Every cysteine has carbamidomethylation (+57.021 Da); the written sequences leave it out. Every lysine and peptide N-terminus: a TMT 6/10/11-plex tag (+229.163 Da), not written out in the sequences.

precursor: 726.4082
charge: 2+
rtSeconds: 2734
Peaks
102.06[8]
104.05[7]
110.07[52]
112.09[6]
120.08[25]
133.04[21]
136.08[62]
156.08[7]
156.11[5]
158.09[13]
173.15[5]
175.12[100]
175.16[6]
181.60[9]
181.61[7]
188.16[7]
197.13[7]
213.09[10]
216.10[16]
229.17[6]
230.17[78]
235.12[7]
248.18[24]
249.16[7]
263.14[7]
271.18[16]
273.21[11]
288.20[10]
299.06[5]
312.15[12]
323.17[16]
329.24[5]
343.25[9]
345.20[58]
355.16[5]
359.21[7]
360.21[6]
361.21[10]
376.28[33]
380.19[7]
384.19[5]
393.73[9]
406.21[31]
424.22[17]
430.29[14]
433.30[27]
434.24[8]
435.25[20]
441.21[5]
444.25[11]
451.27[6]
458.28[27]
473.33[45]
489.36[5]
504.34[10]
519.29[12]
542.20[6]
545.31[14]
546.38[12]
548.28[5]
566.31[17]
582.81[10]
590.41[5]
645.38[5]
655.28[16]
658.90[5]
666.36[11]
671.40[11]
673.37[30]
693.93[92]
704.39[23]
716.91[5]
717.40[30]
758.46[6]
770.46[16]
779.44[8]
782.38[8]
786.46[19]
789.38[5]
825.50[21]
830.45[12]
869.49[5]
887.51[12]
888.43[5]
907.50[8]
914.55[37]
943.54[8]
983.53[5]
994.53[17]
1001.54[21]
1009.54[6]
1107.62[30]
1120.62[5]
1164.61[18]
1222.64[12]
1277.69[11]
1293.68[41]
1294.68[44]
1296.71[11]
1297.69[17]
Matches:
* DLSQITNYLR (99%)
Formula: C61[13C]4H107N16[15N]O20 | Theoretical neutral mass: 1450.7983 Da | Intensity explained: 38% | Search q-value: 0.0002 | Protein: diguanylate cyclase (DQK91_10450, A0A6P1ZFQ7) | Protein positions: 92-101 | Residues whose order the peaks leave open: T6-N7
Assigned peaks: y1 175.12, y2 288.20, y3 451.27, y5 666.36, y6 779.44, y7 907.50, y8 994.53, y9 1107.62, b1 345.20, b2 458.28, b3 545.31, b4 673.37, b5 786.46, b7 1001.54, b8 1164.61, b9 1277.69, y1-NH3 158.09, y2-NH3 271.18, y3-NH3 434.24, y4-NH3 548.28, b6-H2O 869.49, b7-H2O 983.53, a2 430.29, a4 645.38, a5 758.46, prec-H2O²⁺ 717.40, Imm-R-NH3 112.09, Imm-Y 136.08, tag ion 230.17

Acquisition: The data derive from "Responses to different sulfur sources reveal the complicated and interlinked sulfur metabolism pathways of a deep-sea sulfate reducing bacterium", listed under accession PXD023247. The sample was taken from Oceanidesulfovibrio marinus. Sample details: run type: fraction series; strain: CS1; material: cells. Digest: trypsin. Mass spectrometer Q Exactive Plus, fragmentation HCD.